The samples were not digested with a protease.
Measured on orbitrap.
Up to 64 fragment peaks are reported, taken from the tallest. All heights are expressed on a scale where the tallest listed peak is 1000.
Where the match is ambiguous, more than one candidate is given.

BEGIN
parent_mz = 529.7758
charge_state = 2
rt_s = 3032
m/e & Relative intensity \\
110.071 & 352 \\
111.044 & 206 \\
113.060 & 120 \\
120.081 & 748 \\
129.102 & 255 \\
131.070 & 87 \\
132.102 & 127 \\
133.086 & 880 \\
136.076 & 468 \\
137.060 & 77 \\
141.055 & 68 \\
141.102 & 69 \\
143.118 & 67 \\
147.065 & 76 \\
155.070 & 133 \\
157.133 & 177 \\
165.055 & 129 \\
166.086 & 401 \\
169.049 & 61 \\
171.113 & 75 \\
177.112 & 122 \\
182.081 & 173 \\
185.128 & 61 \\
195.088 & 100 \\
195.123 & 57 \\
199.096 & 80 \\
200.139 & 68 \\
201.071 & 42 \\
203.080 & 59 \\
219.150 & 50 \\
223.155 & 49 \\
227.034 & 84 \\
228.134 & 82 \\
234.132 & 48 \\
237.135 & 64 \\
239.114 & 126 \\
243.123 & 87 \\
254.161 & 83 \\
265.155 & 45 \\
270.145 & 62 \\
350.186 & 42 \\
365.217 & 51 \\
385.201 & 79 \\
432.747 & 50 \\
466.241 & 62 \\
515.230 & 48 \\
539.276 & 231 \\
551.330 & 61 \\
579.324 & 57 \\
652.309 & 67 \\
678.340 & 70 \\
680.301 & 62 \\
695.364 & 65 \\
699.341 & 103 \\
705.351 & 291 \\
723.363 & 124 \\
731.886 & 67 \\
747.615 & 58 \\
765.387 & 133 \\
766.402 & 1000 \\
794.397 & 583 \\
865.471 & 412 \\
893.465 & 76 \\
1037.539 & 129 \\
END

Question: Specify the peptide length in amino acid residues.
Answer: Residue count: 10.

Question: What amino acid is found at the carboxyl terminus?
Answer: Phenylalanine [F].

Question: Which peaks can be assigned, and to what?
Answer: y1 at 166.086; y2 at 265.155; b2 at 254.161; b3 at 385.201; b5 at 539.276; b5++ at 270.145; b7 at 723.363; b8 at 794.397; b9 at 893.465; b2-NH3 at 237.135; b7-H2O at 705.351; a7 at 695.364; a8 at 766.402; a9 at 865.471; F immonium at 120.081

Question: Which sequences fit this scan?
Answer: RPMPGPSAVF
How sure: 99%

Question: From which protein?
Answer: Phospholipid-transporting ATPase VD (ATP10D, Q9P241), residues 1374 to 1383.

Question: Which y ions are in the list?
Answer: y1 and y2.

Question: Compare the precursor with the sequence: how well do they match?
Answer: Theoretical m/z = 529.7762, thus error = -0.8 ppm.